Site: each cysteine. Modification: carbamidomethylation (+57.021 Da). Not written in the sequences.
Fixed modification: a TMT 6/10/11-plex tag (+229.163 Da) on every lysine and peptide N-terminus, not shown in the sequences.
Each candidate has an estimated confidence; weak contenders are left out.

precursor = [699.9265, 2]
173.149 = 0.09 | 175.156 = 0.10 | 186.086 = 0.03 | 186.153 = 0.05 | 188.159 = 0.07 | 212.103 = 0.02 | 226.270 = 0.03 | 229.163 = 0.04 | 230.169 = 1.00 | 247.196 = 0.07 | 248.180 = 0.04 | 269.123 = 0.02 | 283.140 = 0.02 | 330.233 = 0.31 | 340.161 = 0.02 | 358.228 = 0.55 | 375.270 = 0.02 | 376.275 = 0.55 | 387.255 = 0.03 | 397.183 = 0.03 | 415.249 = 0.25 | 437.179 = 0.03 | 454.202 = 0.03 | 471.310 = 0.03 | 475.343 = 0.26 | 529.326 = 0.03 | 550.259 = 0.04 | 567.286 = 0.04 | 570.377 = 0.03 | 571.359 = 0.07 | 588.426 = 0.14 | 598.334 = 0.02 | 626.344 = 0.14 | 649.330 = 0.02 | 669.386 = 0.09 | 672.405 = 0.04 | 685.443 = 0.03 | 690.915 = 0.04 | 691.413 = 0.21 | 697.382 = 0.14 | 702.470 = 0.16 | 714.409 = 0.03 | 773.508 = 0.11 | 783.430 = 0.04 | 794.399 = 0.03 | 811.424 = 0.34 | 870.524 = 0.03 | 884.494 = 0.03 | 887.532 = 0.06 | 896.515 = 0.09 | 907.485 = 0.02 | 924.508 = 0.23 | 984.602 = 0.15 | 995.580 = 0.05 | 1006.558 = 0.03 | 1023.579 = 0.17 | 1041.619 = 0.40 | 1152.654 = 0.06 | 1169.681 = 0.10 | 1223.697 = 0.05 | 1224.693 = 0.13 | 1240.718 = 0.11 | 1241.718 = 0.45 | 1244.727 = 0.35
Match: QGPNANLVK (firm)
Molecular formula: C56[13C]8H109N15[15N]2O17 | Theoretical neutral mass: 1397.8396 Da | Precursor mass error: -0.9 ppm | Backbone bonds with an ion: 7 of 8
Annotation: 376.275 -> y(1), 475.343 -> y(2), 588.426 -> y(3), 702.470 -> y(4), 773.508 -> y(5), 387.255 -> y(5)^2, 984.602 -> y(7), 1041.619 -> y(8), 358.228 -> b(1), 415.249 -> b(2), 626.344 -> b(4), 697.382 -> b(5), 811.424 -> b(6), 924.508 -> b(7), 1023.579 -> b(8), 685.443 -> y(4)-NH3, 870.524 -> y(6)-NH3, 794.399 -> b(6)-NH3, 907.485 -> b(7)-NH3, 1006.558 -> b(8)-NH3, 330.233 -> a(1), 669.386 -> a(5), 783.430 -> a(6), 896.515 -> a(7), 995.580 -> a(8), 690.915 -> precursor-H2O^2, 691.413 -> precursor-NH3^2, 186.086 -> int NA, 212.103 -> int PN, 269.123 -> int GPN, 283.140 -> int PNA, 340.161 -> int GPNA, 397.183 -> int PNAN, 230.169 -> intact tag

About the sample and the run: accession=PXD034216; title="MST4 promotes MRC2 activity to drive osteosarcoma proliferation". The sample material stems from Homo sapiens. Conditions of this sample: strain: SaOS-2; material: osteosarcoma cells; tmt mix: MST4 overexpression and empty vector control, three replicates each. Peptides were generated by digestion with trypsin. Instrument used: Orbitrap Fusion. Fragmentation used: HCD.